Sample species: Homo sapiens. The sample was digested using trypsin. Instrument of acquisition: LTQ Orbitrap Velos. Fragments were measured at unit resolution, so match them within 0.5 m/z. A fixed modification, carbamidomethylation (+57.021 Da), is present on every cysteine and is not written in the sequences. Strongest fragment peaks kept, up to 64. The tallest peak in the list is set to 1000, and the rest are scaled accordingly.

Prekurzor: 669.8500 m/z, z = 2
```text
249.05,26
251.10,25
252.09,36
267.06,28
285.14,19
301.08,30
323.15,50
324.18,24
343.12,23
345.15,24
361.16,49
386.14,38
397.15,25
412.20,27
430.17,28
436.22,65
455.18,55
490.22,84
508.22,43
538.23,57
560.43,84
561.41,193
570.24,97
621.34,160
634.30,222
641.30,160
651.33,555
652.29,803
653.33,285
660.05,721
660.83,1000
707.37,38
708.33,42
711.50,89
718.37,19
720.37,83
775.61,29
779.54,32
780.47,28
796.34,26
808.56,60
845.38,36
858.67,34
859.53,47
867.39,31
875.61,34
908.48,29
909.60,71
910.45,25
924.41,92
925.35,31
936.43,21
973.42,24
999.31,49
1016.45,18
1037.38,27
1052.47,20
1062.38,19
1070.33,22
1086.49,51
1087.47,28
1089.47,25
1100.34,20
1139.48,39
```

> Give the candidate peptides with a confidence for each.
1. QASQGM[Oxidation]VGQLAAR[Label:13C(6)]	very strong

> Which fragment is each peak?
{"252.09": "y2", "323.15": "y3", "436.22": "y4", "621.34": "y6", "720.37": "y7", "867.39": "y8", "924.41": "y9", "1052.47": "y10", "1139.48": "y11", "570.24": "y11²⁺", "718.37": "b7", "1016.45": "b10", "1087.47": "b11", "561.41": "y11-H2O²⁺", "397.15": "b4-H2O", "455.18": "b5-NH3", "999.31": "b10-NH3", "660.83": "parent-H2O²⁺", "925.35": "y9+i"}

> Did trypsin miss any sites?
Missed sites: 0.

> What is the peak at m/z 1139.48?
What appears at m/z 1139.48 is y11, namely the last 11 residues (SQGMVGQLAAR), charge 1+.

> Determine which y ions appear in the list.
y2, y3, y4, y6, y7, y8, y9, y10 and y11.

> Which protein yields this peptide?
RuvB-like 2 (RUVBL2, Q9Y230), residues 41 to 53.